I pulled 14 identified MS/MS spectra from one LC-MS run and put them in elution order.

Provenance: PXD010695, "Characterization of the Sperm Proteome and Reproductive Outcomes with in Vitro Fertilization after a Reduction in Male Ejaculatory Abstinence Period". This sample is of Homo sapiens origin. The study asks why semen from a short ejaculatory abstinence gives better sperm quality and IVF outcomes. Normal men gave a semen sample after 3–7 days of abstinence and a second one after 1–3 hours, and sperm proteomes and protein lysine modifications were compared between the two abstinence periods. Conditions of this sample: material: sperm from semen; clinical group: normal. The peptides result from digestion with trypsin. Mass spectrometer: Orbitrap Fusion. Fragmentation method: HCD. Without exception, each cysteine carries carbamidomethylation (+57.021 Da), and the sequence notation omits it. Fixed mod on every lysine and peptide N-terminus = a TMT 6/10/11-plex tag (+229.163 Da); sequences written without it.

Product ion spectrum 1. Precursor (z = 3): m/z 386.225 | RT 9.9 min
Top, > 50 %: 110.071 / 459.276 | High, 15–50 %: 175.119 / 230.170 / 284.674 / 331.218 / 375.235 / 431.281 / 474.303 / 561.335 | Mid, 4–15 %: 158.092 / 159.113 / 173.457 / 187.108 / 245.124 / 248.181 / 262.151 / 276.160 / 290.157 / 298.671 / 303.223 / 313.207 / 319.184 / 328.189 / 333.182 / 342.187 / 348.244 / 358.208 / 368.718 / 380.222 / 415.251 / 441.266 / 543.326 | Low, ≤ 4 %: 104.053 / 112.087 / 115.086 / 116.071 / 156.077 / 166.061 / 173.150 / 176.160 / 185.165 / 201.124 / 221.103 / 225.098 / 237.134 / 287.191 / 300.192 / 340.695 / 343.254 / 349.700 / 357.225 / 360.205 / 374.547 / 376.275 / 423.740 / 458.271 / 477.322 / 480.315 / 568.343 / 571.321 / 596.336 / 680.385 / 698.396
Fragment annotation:
- y1, 175.119
- y2, 262.151
- y3, 375.235
- y4, 474.303
- y5, 561.335
- y6, 698.396
- y6^2+, 349.700
- b1, 331.218
- b2, 459.276
- b3, 596.336
- b3^2+, 298.671
- b4^2+, 342.187
- y1-NH3, 158.092
- y2-NH3, 245.124
- y3-H2O, 357.225
- y3-NH3, 358.208
- y5-H2O, 543.326
- y6-H2O, 680.385
- y6-H2O^2+, 340.695
- b2-H2O, 441.266
- b3-NH3^2+, 290.157
- b4-H2O^2+, 333.182
- a1, 303.223
- a2, 431.281
- a3, 568.343
- p-H2O^3+, 380.222
- int. SV-CO, 159.113
- int. SV, 187.108
- int. LS, 201.124
- int. HS, 225.098
- int. SVL, 300.192
- imm. H, 110.071
- imm. R-NH3, 112.087
- cleaved tag, 230.170
Candidate: TQHSVLSR - 99%
Calculated mass: 1155.6563 Da
Intensity explained: 76%
Source protein: Syntaxin-2 (STX2, P32856)
Species: Homo sapiens

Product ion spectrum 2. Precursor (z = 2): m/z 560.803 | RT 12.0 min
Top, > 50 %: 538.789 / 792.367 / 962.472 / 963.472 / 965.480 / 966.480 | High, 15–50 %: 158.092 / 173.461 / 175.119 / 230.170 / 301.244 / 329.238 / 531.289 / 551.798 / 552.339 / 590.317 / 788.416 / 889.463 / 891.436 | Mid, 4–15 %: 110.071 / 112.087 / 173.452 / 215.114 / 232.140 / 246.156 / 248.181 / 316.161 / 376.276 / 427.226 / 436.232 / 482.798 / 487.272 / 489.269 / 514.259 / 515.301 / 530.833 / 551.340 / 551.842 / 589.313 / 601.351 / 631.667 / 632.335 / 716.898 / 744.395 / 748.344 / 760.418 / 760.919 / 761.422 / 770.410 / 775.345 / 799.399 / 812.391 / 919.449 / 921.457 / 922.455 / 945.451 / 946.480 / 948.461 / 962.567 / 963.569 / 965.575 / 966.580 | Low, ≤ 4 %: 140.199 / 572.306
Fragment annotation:
- y1, 175.119
- y2, 232.140
- y5, 531.289
- y6, 632.335
- y7, 792.367
- b1, 329.238
- b2, 489.269
- b3, 590.317
- b5, 788.416
- b6, 889.463
- b7, 946.480
- y1-NH3, 158.092
- y2-NH3, 215.114
- y3-NH3, 316.161
- y5-NH3, 514.259
- y7-NH3, 775.345
- b3-H2O, 572.306
- b5-H2O, 770.410
- a1, 301.244
- a5, 760.418
- p-H2O^2+, 551.798
- imm. R-NH3, 112.087
- cleaved tag, 230.170
Candidate: VCTPTTGR - 99%
Calculated mass: 1119.5909 Da
Intensity explained: 40%
Source protein: tRNA (guanine(6)-N(2))-methyltransferase THUMP3 (THUMPD3, Q9BV44)
Species: Homo sapiens

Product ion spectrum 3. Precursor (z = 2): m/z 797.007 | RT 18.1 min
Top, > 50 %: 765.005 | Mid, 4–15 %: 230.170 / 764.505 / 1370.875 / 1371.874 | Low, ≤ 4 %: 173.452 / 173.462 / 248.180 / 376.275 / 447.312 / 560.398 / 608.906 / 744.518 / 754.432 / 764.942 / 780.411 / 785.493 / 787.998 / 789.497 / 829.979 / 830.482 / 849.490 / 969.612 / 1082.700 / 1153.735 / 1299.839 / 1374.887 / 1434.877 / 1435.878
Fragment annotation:
- y1, 376.275
- y2, 447.312
- y3, 560.398
- y5, 744.518
- y7^2+, 608.906
- b3, 849.490
- b3-CH4SO, 785.493
- b5-CH4SO, 969.612
- b6-CH4SO, 1082.700
- b7-CH4SO, 1153.735
- p-CH4SO^2+, 765.005
- p-H2O^2+, 787.998
- cleaved tag, 230.170
Candidate: M[Oxidation]KDAIIAK - 90%
Calculated mass: 1591.9940 Da
Intensity explained: 72%
Source protein: Programmed cell death 6-interacting protein (PDCD6IP, Q8WUM4)
Species: Homo sapiens

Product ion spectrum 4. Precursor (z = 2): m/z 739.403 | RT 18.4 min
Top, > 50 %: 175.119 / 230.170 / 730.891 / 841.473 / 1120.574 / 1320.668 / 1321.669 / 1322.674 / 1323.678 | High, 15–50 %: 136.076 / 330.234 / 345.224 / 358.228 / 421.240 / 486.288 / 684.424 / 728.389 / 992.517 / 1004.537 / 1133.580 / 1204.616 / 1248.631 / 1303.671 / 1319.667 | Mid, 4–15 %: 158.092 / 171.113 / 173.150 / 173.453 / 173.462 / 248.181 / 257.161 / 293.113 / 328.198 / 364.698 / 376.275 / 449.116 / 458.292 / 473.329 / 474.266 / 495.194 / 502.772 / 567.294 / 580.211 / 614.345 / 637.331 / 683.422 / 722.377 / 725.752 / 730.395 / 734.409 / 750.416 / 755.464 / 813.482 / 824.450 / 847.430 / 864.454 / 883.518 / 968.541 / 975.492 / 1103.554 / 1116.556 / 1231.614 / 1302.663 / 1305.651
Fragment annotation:
- y1, 175.119
- y3, 345.224
- y4, 474.266
- y5, 637.331
- y6, 750.416
- y7, 864.454
- y8, 992.517
- y9, 1120.574
- b1, 358.228
- b2, 486.288
- b3, 614.345
- b4, 728.389
- b5, 841.473
- b6, 1004.537
- b7, 1133.580
- b8, 1204.616
- y1-NH3, 158.092
- y2-NH3, 257.161
- y3-NH3, 328.198
- y7-NH3, 847.430
- y8-NH3, 975.492
- y9-NH3, 1103.554
- b5-NH3, 824.450
- b7-NH3, 1116.556
- a1, 330.234
- a2, 458.292
- a5, 813.482
- p-H2O^2+, 730.395
- p-NH3^2+, 730.891
- int. AV, 171.113
- int. YE, 293.113
- imm. Y, 136.076
- cleaved tag, 230.170
Candidate: QQQNLYEAVR - 99%
Calculated mass: 1476.7888 Da
Intensity explained: 53%
Source protein: Cilia- and flagella-associated protein 58 (CFAP58, Q5T655)
Species: Homo sapiens

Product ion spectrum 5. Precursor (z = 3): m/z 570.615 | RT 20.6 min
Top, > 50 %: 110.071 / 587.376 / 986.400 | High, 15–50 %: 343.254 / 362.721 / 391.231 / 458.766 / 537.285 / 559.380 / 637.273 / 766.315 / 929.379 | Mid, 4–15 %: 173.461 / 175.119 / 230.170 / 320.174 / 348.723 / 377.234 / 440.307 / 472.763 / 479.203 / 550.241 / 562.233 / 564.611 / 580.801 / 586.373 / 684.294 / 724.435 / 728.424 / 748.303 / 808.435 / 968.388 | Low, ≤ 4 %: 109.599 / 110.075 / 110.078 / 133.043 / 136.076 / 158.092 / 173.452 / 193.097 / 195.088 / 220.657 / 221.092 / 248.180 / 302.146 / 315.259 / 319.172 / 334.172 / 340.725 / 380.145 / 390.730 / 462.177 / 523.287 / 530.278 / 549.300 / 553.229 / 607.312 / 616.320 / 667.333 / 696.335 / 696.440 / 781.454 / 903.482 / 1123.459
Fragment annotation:
- y1, 175.119
- y3, 319.172
- y4, 479.203
- y5, 550.241
- y6, 637.273
- y7, 766.315
- y8, 929.379
- y9, 986.400
- y10, 1123.459
- y10^2+, 562.233
- y12^2+, 684.294
- b1, 343.254
- b2, 440.307
- b3, 587.376
- b4, 724.435
- b4^2+, 362.721
- b5, 781.454
- b5^2+, 391.231
- b6^2+, 472.763
- b7^2+, 537.285
- b8^2+, 580.801
- b9^2+, 616.320
- b10^2+, 696.335
- y1-NH3, 158.092
- y3-NH3, 302.146
- y4-NH3, 462.177
- y7-H2O, 748.303
- y9-H2O, 968.388
- y10-H2O^2+, 553.229
- b9-H2O^2+, 607.312
- a1, 315.259
- a3, 559.380
- a4, 696.440
- p-H2O^3+, 564.611
- int. GY-CO, 193.097
- int. HG, 195.088
- int. GY, 221.092
- int. YES, 380.145
- imm. H, 110.071
- imm. C(cam), 133.043
- imm. Y, 136.076
- cleaved tag, 230.170
Candidate: LPFHGYESACSGR - 99%
Calculated mass: 1708.8194 Da
Intensity explained: 87%
Source protein: Sperm microtubule inner protein 6 (SPMIP6, Q8NCR6)
Species: Homo sapiens

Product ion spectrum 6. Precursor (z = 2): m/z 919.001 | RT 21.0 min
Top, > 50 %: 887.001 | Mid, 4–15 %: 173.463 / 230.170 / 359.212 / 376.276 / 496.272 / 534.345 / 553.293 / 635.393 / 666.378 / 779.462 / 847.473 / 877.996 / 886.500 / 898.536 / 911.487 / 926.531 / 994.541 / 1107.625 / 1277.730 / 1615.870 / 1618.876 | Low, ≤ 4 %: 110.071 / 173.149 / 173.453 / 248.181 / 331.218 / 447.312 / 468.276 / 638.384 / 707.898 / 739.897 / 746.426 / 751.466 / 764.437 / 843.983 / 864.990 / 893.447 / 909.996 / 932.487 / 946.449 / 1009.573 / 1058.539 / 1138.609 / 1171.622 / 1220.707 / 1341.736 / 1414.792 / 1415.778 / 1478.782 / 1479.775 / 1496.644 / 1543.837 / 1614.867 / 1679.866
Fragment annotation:
- y1, 376.276
- y2, 447.312
- y3, 534.345
- y4, 635.393
- y5, 764.437
- y7, 1058.539
- y8, 1171.622
- y10, 1341.736
- y11, 1478.782
- y11^2+, 739.897
- b1, 359.212
- b2, 496.272
- b3, 553.293
- b4, 666.378
- b5, 779.462
- b6, 926.531
- y5-H2O, 746.426
- y6-CH4SO, 847.473
- y7-CH4SO, 994.541
- y8-CH4SO, 1107.625
- y9-CH4SO, 1220.707
- y10-CH4SO, 1277.730
- y11-CH4SO, 1414.792
- y11-CH4SO^2+, 707.898
- b7-CH4SO, 1009.573
- b8-CH4SO, 1138.609
- a1, 331.218
- a2, 468.276
- a4, 638.384
- a5, 751.466
- a6, 898.536
- p-CH4SO^2+, 887.001
- p-H2O^2+, 909.996
- imm. H, 110.071
- cleaved tag, 230.170
- y11 isotope, 1479.775
Candidate: EHGLIFM[Oxidation]ETSAK - 99%
Calculated mass: 1835.9857 Da
Intensity explained: 82%

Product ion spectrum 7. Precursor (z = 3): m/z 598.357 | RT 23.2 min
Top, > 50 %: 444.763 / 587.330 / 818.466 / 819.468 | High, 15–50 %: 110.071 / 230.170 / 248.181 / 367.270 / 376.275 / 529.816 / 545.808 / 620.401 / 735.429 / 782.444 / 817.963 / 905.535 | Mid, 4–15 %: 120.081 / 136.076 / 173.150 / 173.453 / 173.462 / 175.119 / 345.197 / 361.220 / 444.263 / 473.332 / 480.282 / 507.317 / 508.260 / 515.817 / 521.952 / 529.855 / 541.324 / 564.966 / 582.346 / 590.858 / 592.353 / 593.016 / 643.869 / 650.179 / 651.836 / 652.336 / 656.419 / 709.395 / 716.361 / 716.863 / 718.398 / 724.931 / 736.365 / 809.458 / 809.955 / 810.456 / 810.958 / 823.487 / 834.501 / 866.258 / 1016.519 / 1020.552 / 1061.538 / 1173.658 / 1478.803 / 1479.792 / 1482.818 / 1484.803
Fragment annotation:
- y1, 376.275
- y2, 507.317
- y3, 620.401
- y4, 735.429
- y5, 834.501
- y6, 905.535
- y7, 1020.552
- y9^2+, 724.931
- b1, 345.197
- b4^2+, 444.763
- b5^2+, 480.282
- b6^2+, 529.816
- b7, 1173.658
- b7^2+, 587.330
- b8^2+, 643.869
- b9^2+, 709.395
- y4-NH3, 718.398
- y6-H2O^2+, 444.263
- p-H2O^3+, 592.353
- cleaved tag, 230.170
Candidate: DAKDAVDLMK - 90%
Calculated mass: 1792.0373 Da
Intensity explained: 45%
Source protein: Serine hydrolase BPHL (BPHL, Q86WA6)
Species: Homo sapiens

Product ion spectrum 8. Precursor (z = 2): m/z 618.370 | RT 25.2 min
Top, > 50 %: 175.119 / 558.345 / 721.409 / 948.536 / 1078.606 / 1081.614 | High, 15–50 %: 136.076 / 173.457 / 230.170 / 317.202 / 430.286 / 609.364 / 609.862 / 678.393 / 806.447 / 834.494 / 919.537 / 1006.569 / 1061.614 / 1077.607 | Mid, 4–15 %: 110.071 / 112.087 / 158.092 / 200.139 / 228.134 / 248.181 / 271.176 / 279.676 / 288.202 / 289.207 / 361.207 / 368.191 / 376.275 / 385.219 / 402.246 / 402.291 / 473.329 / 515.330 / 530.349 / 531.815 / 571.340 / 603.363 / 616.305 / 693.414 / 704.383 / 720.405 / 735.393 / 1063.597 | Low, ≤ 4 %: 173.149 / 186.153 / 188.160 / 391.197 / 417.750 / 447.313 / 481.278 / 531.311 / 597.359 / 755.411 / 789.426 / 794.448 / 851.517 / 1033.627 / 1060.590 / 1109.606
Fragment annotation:
- y1, 175.119
- y2, 288.202
- y3, 402.246
- y4, 515.330
- y5, 678.393
- y6, 806.447
- y7, 919.537
- b1, 317.202
- b2, 430.286
- b3, 558.345
- b4, 721.409
- b5, 834.494
- b6, 948.536
- b7, 1061.614
- y1-NH3, 158.092
- y2-NH3, 271.176
- y3-NH3, 385.219
- y6-NH3, 789.426
- b4-NH3, 704.383
- a1, 289.207
- a2, 402.291
- a3, 530.349
- a4, 693.414
- a7, 1033.627
- p-H2O^2+, 609.364
- int. LN-CO, 200.139
- int. LN, 228.134
- int. YLN, 391.197
- imm. R-NH3, 112.087
- imm. Y, 136.076
- cleaved tag, 230.170
- p-H2O^2+ isotope, 609.862
Candidate: SLQYLNLR - 99%
Calculated mass: 1234.7237 Da
Intensity explained: 61%
Source protein: Leucine-rich repeat-containing protein 23 (LRRC23, Q53EV4)
Species: Homo sapiens

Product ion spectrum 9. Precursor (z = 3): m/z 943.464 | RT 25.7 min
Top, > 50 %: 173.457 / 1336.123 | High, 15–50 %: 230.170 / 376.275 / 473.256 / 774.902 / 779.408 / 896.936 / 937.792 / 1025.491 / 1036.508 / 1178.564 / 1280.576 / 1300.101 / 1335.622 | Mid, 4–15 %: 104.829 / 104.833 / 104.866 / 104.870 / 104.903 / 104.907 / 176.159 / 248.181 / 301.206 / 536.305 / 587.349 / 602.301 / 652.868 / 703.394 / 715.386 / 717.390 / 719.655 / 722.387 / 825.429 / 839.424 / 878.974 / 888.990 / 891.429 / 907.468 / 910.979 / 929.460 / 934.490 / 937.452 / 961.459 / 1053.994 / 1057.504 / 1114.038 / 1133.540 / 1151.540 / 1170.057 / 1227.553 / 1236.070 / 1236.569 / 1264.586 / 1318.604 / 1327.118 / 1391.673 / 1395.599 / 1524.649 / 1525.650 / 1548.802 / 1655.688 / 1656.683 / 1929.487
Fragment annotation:
- y1, 376.275
- y2, 536.305
- y3, 722.387
- y4, 779.408
- y5, 907.468
- y6, 1036.508
- y7, 1151.540
- y8, 1280.576
- y9, 1395.599
- y10, 1524.649
- y11, 1655.688
- y13^2+, 1057.504
- y14^2+, 1114.038
- y15^2+, 1178.564
- y16^2+, 1236.070
- y17^2+, 1264.586
- b1, 301.206
- b3, 473.256
- b4, 602.301
- b5, 715.386
- b7^2+, 587.349
- b8^2+, 652.868
- b9^2+, 717.390
- b10, 1548.802
- b10^2+, 774.902
- b11^2+, 839.424
- b12^2+, 896.936
- b13^2+, 961.459
- b14^2+, 1025.491
- b15^2+, 1053.994
- y15-NH3^2+, 1170.057
- y16-NH3^2+, 1227.553
- p-H2O^3+, 937.452
- p-NH3^3+, 937.792
- cleaved tag, 230.170
- y16^2+ isotope, 1236.569
- y10 isotope, 1525.650
- y11 isotope, 1656.683
Candidate: AGDELTKMEDEDEQGWCK - 99%
Calculated mass: 2827.3613 Da
Intensity explained: 57%
Source protein: Protein kinase C and casein kinase substrate in neurons protein 2 (PACSIN2, Q9UNF0)
Species: Homo sapiens

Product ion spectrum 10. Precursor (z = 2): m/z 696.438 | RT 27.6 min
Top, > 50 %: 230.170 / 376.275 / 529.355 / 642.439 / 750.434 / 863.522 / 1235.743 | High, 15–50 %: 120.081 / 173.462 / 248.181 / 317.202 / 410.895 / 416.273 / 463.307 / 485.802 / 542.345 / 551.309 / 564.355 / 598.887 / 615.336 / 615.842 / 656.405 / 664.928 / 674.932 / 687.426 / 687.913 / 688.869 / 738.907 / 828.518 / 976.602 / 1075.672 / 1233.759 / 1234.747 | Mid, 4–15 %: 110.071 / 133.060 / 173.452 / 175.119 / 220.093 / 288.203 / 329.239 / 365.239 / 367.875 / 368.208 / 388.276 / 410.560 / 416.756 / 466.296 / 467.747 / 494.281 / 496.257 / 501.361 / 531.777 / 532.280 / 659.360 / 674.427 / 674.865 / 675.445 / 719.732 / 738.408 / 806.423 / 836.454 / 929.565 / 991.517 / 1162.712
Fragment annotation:
- y1, 376.275
- y2, 463.307
- y3, 564.355
- y4, 750.434
- y5, 863.522
- y6, 976.602
- y7, 1075.672
- b1, 317.202
- b2, 416.273
- b3, 529.355
- b4, 642.439
- b5, 828.518
- b6, 929.565
- a2, 388.276
- a3, 501.361
- p-H2O^2+, 687.426
- cleaved tag, 230.170
Candidate: SVIIWTSK - 99%
Calculated mass: 1390.8590 Da
Intensity explained: 48%
Source protein: Intraflagellar transport protein 122 homolog (IFT122, Q9HBG6)
Species: Homo sapiens

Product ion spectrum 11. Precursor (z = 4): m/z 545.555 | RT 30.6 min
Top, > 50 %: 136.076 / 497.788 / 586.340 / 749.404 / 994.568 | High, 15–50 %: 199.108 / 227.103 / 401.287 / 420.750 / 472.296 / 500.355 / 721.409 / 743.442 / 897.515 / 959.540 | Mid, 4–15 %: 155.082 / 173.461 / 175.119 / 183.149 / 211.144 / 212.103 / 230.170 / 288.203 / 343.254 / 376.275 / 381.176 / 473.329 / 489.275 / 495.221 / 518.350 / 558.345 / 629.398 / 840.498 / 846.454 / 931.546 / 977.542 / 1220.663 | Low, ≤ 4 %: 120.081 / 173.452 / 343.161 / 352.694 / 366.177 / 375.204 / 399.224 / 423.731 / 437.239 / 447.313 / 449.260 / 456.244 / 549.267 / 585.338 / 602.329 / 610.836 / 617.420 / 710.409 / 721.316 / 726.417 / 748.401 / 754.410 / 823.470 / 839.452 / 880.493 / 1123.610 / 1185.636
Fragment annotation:
- y1, 175.119
- y2, 288.203
- y3, 401.287
- y4, 500.355
- y5, 629.398
- y6, 743.442
- y7, 840.498
- y7^2+, 420.750
- y8, 897.515
- y8^2+, 449.260
- y9, 994.568
- y9^2+, 497.788
- y10, 1123.610
- y11, 1220.663
- y11^2+, 610.836
- y14^4+, 399.224
- b1, 343.254
- b2, 472.296
- b3, 586.340
- b4, 749.404
- b5, 846.454
- b6, 959.540
- b8, 1185.636
- y6-NH3, 726.417
- y7-NH3, 823.470
- y8-NH3, 880.493
- y9-NH3, 977.542
- y9-NH3^2+, 489.275
- a3, 558.345
- a4, 721.409
- a6, 931.546
- int. PG, 155.082
- int. PI-CO, 183.149
- int. PE-CO, 199.108
- int. PI, 211.144
- int. PN, 212.103
- int. PE, 227.103
- int. NEV, 343.161
- int. PGPN, 366.177
- int. PEPG, 381.176
- int. PIPE, 437.239
- int. NEVL, 456.244
- int. PGPNE, 495.221
- imm. Y, 136.076
- cleaved tag, 230.170
Candidate: LENYPIPEPGPNEVLLR - 99%
Calculated mass: 2178.1888 Da
Intensity explained: 91%
Source protein: Sorbitol dehydrogenase (SORD, Q00796)
Species: Homo sapiens

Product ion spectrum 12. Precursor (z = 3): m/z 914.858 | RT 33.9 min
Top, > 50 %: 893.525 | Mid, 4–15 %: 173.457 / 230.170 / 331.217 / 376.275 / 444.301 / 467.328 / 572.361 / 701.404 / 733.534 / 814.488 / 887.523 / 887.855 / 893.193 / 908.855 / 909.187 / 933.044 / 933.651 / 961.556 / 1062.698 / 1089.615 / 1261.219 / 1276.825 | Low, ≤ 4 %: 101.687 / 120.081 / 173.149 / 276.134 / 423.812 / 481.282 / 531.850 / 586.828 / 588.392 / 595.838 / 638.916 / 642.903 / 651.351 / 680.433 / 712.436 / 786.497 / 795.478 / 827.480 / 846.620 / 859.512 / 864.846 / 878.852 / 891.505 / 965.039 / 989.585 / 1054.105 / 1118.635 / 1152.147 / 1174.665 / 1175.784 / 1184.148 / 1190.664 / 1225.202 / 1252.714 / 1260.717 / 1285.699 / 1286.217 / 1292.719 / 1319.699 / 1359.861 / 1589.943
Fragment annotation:
- y1, 376.275
- y2, 733.534
- y3, 846.620
- y3^2+, 423.812
- y4, 933.651
- y4^2+, 467.328
- y5, 1062.698
- y5^2+, 531.850
- y6, 1175.784
- y6^2+, 588.392
- y7, 1276.825
- y7^2+, 638.916
- y8^2+, 712.436
- y10^2+, 827.480
- y11^2+, 891.505
- y12^2+, 965.039
- b1, 331.217
- b2, 444.301
- b3, 572.361
- b4, 701.404
- b5, 814.488
- b6, 961.556
- b7, 1089.615
- b8, 1190.664
- b9, 1319.699
- b16^2+, 1184.148
- y8-CH4SO, 1359.861
- y8-CH4SO^2+, 680.433
- y10-CH4SO, 1589.943
- y10-CH4SO^2+, 795.478
- y11-CH4SO^2+, 859.512
- y12-CH4SO^2+, 933.044
- a5, 786.497
- p-CH4SO^3+, 893.525
- p-H2O^3+, 908.855
- p-NH3^3+, 909.187
- int. FQ, 276.134
- imm. F, 120.081
- cleaved tag, 230.170
Candidate: TLQEIFQTEM[Oxidation]TIESIKK - 99%
Calculated mass: 2741.5494 Da
Intensity explained: 77%
Source protein: Tektin-3 (TEKT3, Q9BXF9)
Species: Homo sapiens

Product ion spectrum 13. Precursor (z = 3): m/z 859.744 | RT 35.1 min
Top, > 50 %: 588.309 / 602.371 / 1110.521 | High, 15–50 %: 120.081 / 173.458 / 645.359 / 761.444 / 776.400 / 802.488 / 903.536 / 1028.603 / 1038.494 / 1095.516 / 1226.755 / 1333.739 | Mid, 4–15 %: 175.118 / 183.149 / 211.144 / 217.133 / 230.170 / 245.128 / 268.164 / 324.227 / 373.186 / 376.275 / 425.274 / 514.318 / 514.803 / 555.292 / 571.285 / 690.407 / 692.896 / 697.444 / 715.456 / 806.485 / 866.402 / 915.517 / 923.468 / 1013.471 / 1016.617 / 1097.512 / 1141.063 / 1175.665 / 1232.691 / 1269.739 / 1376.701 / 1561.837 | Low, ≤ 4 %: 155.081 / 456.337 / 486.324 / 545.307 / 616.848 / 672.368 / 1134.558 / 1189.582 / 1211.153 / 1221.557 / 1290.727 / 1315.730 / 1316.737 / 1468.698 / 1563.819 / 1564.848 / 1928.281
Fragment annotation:
- y1, 175.118
- y5, 588.309
- y7, 866.402
- y8, 1013.471
- y9, 1110.521
- b3, 514.318
- b4, 645.359
- b5, 776.400
- b6, 923.468
- b7, 1038.494
- b8, 1095.516
- y5-NH3, 571.285
- y10-NH3, 1221.557
- a3, 486.324
- int. PFQ, 373.186
- imm. F, 120.081
- cleaved tag, 230.170
Candidate: NGIMMFDGPFQPFYDPSTQR - 99%
Calculated mass: 2576.2031 Da
Intensity explained: 35%
Source protein: UBX domain-containing protein 11 (UBXN11, Q5T124)
Species: Homo sapiens

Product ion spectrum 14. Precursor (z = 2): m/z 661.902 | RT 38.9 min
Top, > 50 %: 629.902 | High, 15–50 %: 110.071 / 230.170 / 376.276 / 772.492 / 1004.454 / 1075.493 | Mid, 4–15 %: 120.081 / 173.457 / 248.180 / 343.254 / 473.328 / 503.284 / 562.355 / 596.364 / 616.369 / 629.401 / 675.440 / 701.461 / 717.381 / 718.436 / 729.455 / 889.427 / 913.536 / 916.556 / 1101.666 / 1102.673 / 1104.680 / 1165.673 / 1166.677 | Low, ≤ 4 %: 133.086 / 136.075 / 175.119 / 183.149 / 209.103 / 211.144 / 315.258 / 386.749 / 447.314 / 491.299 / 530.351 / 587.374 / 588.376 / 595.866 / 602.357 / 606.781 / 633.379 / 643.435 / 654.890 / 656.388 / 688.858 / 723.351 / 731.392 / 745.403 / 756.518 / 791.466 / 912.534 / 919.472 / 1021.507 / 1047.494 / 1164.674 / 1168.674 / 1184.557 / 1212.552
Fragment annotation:
- y1, 376.276
- y2, 447.314
- b1, 343.254
- b2, 503.284
- b3, 616.369
- b4, 729.455
- y3-CH4SO, 530.351
- y4-CH4SO, 643.435
- y5-CH4SO, 756.518
- a1, 315.258
- a3, 588.376
- a4, 701.461
- p-CH4SO^2+, 629.902
- cleaved tag, 230.170
Candidate: LCLIM[Oxidation]AK - 90%
Calculated mass: 1321.7867 Da
Intensity explained: 38%
Source protein: A-kinase anchor protein 4 (AKAP4, Q5JQC9)
Species: Homo sapiens